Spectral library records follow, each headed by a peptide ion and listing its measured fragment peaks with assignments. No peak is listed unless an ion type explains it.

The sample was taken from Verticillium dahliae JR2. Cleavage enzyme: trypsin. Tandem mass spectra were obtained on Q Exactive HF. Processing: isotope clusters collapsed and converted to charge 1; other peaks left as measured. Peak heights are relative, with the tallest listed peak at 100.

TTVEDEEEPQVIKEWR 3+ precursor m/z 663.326
#1 (159.092, 11) W immonium
#2 (175.106, 16) a2
#3 (185.092, 20) b2-H2O
#4 (203.103, 16) b2
#5 (284.160, 11) b3-H2O
#6 (361.198, 19) y2
#7 (374.121, 9) int EDE
#8 (490.240, 8) y3
#9 (618.333, 22) y4
#10 (731.425, 17) y5
#11 (830.479, 11) y6
#12 (843.894, 9) y13++
#13 (1055.598, 100) y8
Reliability: 0.99